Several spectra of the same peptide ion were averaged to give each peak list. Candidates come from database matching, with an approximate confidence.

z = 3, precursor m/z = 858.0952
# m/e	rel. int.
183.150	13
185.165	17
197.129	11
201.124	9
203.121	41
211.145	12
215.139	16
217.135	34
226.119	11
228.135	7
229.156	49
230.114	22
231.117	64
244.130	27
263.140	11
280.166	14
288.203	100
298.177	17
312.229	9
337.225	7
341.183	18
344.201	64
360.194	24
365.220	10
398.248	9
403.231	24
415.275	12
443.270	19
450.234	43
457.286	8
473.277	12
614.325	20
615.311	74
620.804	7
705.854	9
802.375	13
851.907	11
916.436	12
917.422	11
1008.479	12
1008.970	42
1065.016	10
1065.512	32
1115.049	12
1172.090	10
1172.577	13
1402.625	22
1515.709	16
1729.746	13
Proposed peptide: MVLVLGQEYEGLPDAARDPN(deam)DLR
How sure: 0.99
Could also be: none in contention
PTMs: deamidation on N20
Elemental formula: C111H178N30O38S
Calculated monoisotopic mass: 2571.2639 Da
Share of listed intensity explained: 52%
Cleavages seen: 11 of 22
Stretches of unproven order: M1-V2, G6-Q7, Y9-E10, G11-L12, P13-D18, P19-N20, L22-R23
Peak identities:
* 288.203 = y2
* 615.311 = y5
* 231.117 = b2
* 344.201 = b3
* 1008.970 = y18++
* 203.121 = a2
* 1065.512 = y19++
* 403.231 = y3
* 443.270 = b4
* 183.150 = internal LP-CO
* 1115.049 = y20++
* 415.275 = a4
* 916.436 = y16++
* 211.145 = internal LP
* 851.907 = y15++
* 705.854 = y13++
* 312.229 = internal VLV
* 620.804 = y11++

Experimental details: The sample is from Escherichia coli. Fragment ions were generated by HCD.